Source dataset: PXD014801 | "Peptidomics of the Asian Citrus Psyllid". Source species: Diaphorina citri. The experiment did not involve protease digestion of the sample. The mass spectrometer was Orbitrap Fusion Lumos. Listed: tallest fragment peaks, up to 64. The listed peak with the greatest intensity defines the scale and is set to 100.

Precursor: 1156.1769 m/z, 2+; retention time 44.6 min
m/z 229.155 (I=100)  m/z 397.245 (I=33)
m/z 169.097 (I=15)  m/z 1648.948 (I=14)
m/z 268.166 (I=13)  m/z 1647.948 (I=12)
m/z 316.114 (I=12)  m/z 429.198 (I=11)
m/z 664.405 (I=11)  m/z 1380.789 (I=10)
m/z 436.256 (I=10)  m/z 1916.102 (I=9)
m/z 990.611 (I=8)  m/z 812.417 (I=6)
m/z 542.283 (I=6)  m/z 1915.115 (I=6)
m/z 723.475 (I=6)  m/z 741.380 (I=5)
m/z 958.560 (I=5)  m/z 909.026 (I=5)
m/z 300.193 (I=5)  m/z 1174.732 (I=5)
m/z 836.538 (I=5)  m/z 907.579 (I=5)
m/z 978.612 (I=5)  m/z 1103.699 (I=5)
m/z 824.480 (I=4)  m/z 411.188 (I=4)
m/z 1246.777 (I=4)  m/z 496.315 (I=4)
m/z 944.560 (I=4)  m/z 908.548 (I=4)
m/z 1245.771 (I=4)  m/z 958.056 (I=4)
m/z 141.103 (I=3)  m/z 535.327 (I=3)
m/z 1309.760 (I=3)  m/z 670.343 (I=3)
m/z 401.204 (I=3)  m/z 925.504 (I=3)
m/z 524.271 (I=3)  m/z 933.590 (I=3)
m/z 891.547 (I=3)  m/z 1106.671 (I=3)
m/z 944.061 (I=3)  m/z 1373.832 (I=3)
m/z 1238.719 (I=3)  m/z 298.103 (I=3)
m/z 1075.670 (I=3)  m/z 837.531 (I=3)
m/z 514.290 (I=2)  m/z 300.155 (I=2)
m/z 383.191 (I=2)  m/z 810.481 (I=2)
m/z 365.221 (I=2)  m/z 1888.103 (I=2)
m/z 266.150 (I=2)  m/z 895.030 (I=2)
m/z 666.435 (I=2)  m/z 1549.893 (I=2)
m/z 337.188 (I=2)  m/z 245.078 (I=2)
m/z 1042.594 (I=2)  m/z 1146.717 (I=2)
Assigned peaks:
141.103: internal-AP-CO
169.097: internal-AP
229.155: y_2+
245.078: b_2+
266.150: internal-PAP
268.166: internal-PAV
298.103: b_3-H2O+
300.155: internal-DAL
300.193: y_3+
316.114: b_3+
365.221: internal-PAVP
397.245: y_4+
401.204: a_4+
411.188: b_4-H2O+
429.198: b_4+
436.256: internal-PAVPA
496.315: y_5+
514.290: a_5+
524.271: b_5-H2O+
535.327: internal-PAVPAV
542.283: b_5+
664.405: y_7+
670.343: b_6+
741.380: b_7+
812.417: b_8+
824.480: b_17++
925.504: b_9+
958.056: b_20++
958.560: b_20++ isotope
1238.719: b_12+
1309.760: b_13+
1380.789: b_14+
1647.948: b_17+
1648.948: b_17+ isotope
1915.115: b_20+
1916.102: b_20+ isotope
Peptide matches: {"EDALLQAALGKKAAPAVPAVPAPI": 0.99}
Modified residues: none | Monoisotopic mass: 2310.3311 Da | Precursor mass error: +3.5 ppm | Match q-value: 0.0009 | Precursor neutral mass: 2310.339 Da | Order not shown by the fragments: E1-D2, G10-K12, P15-V17, P18-A19, P23-I24